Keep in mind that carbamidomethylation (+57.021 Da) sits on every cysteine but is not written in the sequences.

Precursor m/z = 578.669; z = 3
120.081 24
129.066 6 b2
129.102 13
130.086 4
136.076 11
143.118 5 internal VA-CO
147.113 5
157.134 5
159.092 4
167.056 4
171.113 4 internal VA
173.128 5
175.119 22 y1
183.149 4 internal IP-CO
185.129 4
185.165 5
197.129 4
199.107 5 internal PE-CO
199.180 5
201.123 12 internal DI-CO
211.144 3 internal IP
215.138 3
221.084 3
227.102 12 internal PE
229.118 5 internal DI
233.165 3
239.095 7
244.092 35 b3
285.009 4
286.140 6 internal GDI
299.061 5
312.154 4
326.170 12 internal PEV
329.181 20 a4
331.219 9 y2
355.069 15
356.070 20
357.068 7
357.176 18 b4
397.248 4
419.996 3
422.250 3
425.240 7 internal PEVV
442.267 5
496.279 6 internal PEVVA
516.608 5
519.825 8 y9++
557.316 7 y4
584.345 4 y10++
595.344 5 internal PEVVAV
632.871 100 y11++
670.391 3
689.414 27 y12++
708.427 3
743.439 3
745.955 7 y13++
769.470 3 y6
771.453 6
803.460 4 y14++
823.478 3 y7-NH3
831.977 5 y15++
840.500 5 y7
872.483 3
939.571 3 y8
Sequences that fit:
* AGDIIPEVVAVIPERR (confidence 70%)
* AGDIIPEVVAVLPERR (confidence 30%)
These differ only by I and L, which have the same mass.

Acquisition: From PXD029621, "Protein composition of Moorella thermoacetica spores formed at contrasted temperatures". Taxon: Moorella thermoacetica ATCC 39073. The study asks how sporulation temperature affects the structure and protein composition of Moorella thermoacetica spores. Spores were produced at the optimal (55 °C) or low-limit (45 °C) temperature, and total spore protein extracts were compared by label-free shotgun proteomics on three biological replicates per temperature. Sample conditions: strain: ATCC 39073; material: spores; treatment: sporulation at 55 °C; medium: meat liver agar; extract: total spore protein extract. The digestion used trypsin. Fragmentation was carried out by HCD, with Exactive Plus as the instrument.